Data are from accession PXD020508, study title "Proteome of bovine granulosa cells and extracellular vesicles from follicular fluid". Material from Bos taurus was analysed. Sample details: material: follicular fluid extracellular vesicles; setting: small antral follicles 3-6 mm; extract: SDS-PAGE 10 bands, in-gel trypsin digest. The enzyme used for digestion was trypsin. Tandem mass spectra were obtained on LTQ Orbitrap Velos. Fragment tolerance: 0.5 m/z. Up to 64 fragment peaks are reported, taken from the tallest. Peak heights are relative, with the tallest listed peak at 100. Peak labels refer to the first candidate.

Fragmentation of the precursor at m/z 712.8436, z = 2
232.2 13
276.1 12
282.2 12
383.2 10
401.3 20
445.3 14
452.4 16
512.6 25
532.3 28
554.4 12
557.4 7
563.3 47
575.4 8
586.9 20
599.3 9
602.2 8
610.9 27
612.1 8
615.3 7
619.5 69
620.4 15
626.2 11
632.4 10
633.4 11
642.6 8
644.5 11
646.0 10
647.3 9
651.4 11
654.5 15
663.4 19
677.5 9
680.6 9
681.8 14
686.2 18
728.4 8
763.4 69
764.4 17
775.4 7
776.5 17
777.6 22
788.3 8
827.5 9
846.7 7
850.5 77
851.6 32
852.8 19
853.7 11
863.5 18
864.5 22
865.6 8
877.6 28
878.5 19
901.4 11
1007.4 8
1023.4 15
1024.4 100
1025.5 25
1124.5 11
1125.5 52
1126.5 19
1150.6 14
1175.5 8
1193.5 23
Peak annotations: 232.2: y2 | 282.2: b3-H2O | 383.2: b4-H2O | 401.3: b4 | 445.3: y4 | 532.3: y5 | 557.4: b5-H2O | 563.3: y11(2+) | 575.4: b5 | 619.5: y6 or y12(2+) | 663.4: y13(2+) | 763.4: y8 | 764.4: y8 M+1 | 788.3: b8-H2O | 850.5: y9 | 851.6: y9 M+1 | 1024.4: y10 | 1025.5: y10 M+1 | 1125.5: y11 | 1126.5: y11 M+1 | 1175.5: b12-H2O | 1193.5: b12
Top candidate: VSITC[Propionamide]SGSSSNVGR
Confidence: 0.85
Other contenders: other (0.15)
Chemical formula: C55H97N19O23S; Monoisotopic mass: 1423.6725 Da; Precursor error: +0.1 ppm; Explained intensity: 55%; Bond coverage: 8 of 13; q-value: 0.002